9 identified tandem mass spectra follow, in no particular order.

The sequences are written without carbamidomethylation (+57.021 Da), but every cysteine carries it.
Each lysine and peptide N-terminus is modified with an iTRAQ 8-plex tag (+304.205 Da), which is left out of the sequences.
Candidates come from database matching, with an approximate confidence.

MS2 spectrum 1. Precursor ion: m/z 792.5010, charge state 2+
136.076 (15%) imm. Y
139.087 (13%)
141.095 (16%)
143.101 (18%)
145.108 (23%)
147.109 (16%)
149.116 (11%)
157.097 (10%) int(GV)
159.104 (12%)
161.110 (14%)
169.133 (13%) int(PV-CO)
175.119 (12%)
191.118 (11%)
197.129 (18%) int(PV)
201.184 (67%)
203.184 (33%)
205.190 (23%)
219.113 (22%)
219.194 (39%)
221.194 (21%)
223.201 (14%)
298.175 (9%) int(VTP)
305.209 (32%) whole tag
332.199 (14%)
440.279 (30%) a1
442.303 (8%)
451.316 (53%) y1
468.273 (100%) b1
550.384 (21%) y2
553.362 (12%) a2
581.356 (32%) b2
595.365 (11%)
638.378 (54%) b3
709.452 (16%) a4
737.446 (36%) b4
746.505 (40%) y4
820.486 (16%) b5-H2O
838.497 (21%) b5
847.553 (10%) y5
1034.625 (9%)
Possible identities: {"YLGVTPVVK": "99%"}
Mass error: -2.1 ppm; Share of listed intensity explained: 57%; Precursor neutral mass: 1582.987 Da

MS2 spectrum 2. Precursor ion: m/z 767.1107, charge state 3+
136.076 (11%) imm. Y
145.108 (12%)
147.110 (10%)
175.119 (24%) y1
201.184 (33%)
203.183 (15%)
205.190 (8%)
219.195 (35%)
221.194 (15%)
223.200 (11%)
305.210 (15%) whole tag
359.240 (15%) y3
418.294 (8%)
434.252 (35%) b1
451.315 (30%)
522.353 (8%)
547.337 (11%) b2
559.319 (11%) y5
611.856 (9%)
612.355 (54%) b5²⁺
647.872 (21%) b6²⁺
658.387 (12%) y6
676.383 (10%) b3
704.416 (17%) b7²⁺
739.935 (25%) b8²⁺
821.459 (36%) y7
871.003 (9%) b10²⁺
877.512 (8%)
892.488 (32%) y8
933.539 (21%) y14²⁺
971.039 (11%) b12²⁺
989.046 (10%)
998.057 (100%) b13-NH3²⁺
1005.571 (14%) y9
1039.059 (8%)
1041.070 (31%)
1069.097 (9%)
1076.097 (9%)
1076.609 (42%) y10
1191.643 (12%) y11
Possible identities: {"ELEKDALAYVAEALR": "99%"}
Mass error: +2.5 ppm; Share of listed intensity explained: 67%; Precursor neutral mass: 2298.310 Da

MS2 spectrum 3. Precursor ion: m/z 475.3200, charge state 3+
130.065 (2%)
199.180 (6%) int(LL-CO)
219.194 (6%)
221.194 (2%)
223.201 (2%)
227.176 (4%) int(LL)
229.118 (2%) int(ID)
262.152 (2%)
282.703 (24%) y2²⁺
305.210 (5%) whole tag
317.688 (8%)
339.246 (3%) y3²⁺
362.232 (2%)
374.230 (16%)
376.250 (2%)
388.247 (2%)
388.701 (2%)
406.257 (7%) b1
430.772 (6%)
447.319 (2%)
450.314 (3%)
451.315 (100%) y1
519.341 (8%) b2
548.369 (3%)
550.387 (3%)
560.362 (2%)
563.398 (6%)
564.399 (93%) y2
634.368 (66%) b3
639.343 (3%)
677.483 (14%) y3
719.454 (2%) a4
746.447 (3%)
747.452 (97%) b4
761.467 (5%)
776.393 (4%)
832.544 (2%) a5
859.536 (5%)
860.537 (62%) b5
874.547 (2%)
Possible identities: {"TIDLLLK": "90%"}
Mass error: +7.7 ppm; Share of listed intensity explained: 84%; Precursor neutral mass: 1422.938 Da

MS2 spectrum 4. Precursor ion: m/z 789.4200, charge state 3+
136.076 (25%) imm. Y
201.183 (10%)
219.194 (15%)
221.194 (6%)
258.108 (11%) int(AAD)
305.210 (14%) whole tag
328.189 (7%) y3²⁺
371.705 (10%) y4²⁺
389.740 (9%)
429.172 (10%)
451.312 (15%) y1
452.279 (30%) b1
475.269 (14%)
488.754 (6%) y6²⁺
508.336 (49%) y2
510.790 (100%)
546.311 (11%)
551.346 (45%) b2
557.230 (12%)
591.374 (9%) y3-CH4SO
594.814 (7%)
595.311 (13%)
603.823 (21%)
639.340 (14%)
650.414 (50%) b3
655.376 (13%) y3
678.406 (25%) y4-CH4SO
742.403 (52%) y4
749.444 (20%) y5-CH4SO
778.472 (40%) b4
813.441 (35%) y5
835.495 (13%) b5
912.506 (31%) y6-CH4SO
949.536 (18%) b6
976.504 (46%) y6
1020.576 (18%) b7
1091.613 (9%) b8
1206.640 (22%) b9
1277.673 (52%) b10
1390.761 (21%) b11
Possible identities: {"FVVQGNAADAIYASM[+15.9949]GK": "99%"}
Mass error: -7.6 ppm; Share of listed intensity explained: 74%; Precursor neutral mass: 2365.238 Da

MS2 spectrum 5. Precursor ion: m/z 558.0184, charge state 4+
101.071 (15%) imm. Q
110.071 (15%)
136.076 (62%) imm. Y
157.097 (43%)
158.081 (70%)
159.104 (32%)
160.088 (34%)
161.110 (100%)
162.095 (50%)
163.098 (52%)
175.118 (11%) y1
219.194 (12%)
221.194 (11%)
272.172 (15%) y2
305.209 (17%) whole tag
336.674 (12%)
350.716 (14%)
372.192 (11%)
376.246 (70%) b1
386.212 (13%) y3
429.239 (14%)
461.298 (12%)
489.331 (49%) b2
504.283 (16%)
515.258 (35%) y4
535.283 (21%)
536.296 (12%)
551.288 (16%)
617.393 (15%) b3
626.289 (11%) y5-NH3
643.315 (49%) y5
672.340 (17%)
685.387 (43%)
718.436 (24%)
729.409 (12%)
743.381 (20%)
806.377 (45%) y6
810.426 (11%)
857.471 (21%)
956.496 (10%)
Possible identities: {"AIQDSGM[+15.9949]ADDVYQENPR": "99%"}
Mass error: +5.5 ppm; Share of listed intensity explained: 37%; Precursor neutral mass: 2228.044 Da

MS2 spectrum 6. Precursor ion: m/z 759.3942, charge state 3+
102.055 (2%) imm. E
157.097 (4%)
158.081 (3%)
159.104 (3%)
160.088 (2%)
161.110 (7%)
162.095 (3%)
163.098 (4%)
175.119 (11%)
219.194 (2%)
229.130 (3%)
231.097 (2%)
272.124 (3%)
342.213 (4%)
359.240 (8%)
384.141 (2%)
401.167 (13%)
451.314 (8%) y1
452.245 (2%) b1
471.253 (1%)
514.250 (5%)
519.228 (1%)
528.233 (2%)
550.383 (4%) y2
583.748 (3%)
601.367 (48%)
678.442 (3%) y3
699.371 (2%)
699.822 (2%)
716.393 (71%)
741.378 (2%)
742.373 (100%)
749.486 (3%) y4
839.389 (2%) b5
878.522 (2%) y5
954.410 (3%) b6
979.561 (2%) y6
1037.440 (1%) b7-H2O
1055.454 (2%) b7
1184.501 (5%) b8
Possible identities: {"M[+15.9949]SNDADTELTEAQVK": "90%"}
Mass error: +6.3 ppm; Share of listed intensity explained: 11%; Precursor neutral mass: 2275.161 Da

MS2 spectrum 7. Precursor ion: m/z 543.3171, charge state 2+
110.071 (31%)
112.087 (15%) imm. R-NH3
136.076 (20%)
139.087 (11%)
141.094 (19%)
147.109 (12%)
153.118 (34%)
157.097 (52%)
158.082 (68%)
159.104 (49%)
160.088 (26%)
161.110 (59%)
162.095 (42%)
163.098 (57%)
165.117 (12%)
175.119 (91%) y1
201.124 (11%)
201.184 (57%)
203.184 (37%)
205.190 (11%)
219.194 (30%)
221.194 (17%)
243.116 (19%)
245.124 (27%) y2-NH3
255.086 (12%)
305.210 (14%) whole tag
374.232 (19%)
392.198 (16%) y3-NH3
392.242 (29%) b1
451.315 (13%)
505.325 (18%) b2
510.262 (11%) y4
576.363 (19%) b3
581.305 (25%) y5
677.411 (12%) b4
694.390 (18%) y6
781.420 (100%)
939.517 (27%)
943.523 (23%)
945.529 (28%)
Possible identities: {"SLATFSR": "99%"}
Mass error: +1.2 ppm; Share of listed intensity explained: 25%; Precursor neutral mass: 1084.620 Da

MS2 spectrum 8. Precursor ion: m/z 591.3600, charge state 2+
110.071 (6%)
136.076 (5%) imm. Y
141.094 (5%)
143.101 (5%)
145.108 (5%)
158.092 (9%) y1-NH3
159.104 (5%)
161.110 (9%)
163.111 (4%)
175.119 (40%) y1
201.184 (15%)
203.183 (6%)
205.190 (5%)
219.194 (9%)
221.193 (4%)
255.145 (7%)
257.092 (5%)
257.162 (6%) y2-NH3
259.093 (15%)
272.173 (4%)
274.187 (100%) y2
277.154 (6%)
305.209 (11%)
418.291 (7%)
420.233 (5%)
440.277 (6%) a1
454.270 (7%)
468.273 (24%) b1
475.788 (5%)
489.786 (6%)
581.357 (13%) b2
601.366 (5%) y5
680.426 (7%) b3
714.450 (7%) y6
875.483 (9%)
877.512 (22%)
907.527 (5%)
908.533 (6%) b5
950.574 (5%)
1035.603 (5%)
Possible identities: {"YIVIDVR": "98%"}
Mass error: -5.8 ppm; Share of listed intensity explained: 53%; Precursor neutral mass: 1180.705 Da

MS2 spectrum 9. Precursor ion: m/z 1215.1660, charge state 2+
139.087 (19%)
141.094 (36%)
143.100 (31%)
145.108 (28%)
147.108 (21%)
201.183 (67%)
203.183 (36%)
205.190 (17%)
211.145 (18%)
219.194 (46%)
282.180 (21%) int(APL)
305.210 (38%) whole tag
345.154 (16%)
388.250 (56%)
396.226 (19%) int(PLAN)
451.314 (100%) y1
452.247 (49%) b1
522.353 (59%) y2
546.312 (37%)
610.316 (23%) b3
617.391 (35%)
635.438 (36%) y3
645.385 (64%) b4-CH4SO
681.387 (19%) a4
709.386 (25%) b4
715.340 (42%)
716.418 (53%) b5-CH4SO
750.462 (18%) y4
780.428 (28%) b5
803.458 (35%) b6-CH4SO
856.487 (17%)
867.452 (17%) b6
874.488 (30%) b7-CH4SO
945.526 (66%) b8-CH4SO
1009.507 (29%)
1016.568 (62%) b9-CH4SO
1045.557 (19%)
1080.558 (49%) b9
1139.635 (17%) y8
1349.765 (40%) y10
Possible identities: {"M[+15.9949]TGVASAAAPLANGFDIAK": "99%"}
Mass error: -2.9 ppm; Share of listed intensity explained: 60%; Precursor neutral mass: 2428.317 Da

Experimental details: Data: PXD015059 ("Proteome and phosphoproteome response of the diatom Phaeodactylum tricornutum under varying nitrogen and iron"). The biological material was derived from Phaeodactylum tricornutum. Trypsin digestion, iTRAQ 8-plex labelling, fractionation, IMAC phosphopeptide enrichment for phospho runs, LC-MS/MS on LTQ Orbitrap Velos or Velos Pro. Digestion of the proteins employed trypsin. Mass spectrometer used: LTQ Orbitrap Velos.